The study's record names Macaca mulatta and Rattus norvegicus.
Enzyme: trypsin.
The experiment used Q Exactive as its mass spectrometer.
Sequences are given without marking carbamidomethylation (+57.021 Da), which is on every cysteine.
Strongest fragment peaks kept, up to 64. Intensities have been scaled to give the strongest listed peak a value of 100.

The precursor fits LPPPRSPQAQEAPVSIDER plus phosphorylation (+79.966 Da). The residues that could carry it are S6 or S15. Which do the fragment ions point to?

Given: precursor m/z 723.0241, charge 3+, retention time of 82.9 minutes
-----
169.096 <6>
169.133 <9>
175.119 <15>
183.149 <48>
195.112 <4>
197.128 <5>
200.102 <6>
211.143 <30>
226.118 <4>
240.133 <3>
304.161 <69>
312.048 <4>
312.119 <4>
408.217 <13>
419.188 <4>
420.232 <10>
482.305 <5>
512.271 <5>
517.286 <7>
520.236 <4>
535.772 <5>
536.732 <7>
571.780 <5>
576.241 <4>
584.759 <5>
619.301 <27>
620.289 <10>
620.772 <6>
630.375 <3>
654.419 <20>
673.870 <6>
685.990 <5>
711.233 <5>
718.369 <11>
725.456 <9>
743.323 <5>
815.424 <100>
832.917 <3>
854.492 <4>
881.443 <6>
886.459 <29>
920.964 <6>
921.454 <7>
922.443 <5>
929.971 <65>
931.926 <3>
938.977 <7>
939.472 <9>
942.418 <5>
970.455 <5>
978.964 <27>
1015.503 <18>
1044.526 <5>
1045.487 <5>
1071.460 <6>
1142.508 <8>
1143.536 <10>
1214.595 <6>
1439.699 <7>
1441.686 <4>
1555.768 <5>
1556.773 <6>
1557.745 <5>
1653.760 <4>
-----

Modified at S6: LPPPRS[Phospho]PQAQEAPVSIDER. On the basis of y5 at 619.301, y7 at 815.424 and y8 at 886.459, the site that fits is S6, not S15.

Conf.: 0.99
What each peak is: int(AP) at 169.096, int(PV-CO) at 169.133, y1 at 175.119, a2 at 183.149, int(PP) at 195.112, int(PV) at 197.128, int(QA) at 200.102, b2 at 211.143, int(PQ) at 226.118, y2 at 304.161, y7^2 at 408.217, y3 at 419.188, int(PVSID) at 512.271, y5 at 619.301, b6-H3PO4 at 630.375, y6 at 718.369, int(PPRS[Phospho]PQ) at 743.323, y7 at 815.424, y15-H3PO4^2 at 832.917, y16-H3PO4^2 at 881.443, y8 at 886.459, y17-H3PO4^2 at 929.971, y17-NH3^2 at 970.455, y17^2 at 978.964, y9 at 1015.503, y11 at 1214.595, y13 at 1439.699